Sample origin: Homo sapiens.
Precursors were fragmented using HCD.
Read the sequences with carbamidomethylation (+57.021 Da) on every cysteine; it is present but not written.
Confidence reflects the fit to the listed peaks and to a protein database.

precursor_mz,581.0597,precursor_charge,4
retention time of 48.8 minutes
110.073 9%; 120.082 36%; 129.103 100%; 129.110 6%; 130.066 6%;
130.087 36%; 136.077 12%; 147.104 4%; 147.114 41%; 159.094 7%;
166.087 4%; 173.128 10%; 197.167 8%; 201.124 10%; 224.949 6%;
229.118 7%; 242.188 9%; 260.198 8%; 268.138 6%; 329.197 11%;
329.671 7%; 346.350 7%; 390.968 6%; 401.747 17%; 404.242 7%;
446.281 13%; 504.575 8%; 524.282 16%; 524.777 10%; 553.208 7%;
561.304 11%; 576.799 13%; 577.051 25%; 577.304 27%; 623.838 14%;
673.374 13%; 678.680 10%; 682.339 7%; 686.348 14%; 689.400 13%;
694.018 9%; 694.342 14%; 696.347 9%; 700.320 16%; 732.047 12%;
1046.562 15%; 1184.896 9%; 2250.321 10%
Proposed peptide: KIDGDKDGFVTVDELKDWIK
Confidence in the match: almost certain
Alternatives: none
Mods: none | Formula: C105H165N25O34 | Theoretical neutral mass: 2320.1951 Da | Precursor mass error: +6.3 ppm | Bond coverage: 10 of 19 | From protein: Calumenin (CALU, O43852) | Position in protein: 79-98 | Observed mass: 2320.210 Da | Residues the ladder does not order: K1-I2, D3-F9, T11-V12, D13-E14
Annotation:
147.114: y1
260.198: y2
446.281: y3
561.304: y4
689.400: y5
401.747: y6²⁺
1046.562: y8
623.838: y10²⁺
673.374: y11²⁺
694.018: y18³⁺
242.188: b2
129.103: y1-H2O
130.087: y1-NH3
576.799: precursor-NH3⁴⁺
120.082: F immonium
159.094: W immonium
577.051: precursor-NH3⁴⁺ isotope
577.304: precursor-NH3⁴⁺ 2nd isotope